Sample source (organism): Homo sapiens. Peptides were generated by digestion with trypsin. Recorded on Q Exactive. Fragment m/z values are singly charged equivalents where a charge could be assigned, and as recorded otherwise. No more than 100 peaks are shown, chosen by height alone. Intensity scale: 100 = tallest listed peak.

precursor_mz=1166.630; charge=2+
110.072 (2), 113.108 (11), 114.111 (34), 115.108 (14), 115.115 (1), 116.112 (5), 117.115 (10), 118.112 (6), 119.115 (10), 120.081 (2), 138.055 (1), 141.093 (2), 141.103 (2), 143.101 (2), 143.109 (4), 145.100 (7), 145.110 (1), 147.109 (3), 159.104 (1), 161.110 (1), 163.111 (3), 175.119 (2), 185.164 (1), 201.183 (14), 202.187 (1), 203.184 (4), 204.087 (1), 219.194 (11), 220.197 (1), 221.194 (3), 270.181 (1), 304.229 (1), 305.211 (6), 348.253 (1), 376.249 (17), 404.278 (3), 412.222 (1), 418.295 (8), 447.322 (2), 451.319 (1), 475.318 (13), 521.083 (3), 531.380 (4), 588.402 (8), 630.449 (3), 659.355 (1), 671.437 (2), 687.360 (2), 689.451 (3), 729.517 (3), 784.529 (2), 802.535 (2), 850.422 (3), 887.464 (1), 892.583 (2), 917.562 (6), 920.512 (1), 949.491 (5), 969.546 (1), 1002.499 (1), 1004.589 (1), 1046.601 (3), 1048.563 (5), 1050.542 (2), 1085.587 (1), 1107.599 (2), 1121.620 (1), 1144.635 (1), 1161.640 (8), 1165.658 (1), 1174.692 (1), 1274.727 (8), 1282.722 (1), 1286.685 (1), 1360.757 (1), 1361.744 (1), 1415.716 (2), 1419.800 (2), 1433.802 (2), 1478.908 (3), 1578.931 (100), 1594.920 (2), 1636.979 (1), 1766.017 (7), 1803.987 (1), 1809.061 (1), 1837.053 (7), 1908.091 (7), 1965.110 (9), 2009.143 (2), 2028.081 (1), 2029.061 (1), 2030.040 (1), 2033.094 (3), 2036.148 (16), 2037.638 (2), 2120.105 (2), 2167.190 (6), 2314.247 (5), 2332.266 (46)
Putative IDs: {"(itraq8)-AVLTIDEK(itraq8)GTEAAGAMF": 0.99}
Cleavage: one end was not made by the enzyme
Order taken from the database: G9-T10
Peak annotations:
| m/z | ion |
|---|---|
| 113.11 | tag reporter |
| 114.11 | tag reporter |
| 115.11 | tag reporter |
| 115.12 | tag reporter |
| 116.11 | tag reporter |
| 117.12 | tag reporter |
| 118.11 | tag reporter |
| 119.12 | tag reporter |
| 305.21 | intact tag |
| 348.25 | a1 |
| 376.25 | b1 |
| 447.32 | a2 |
| 475.32 | b2 |
| 588.40 | b3 |
| 671.44 | b4-H2O |
| 689.45 | b4 |
| 784.53 | b5-H2O |
| 802.54 | b5 |
| 917.56 | b6 |
| 1046.60 | b7 |
| 1415.72 | y11 |
| 1478.91 | b8 |
| 1636.98 | b10 |
| 1766.02 | b11 |
| 1809.06 | a12 |
| 1837.05 | b12 |
| 1908.09 | b13 |
| 1965.11 | b14 |
| 2036.15 | b15 |
| 2167.19 | b16 |
| 2332.27 | precursor |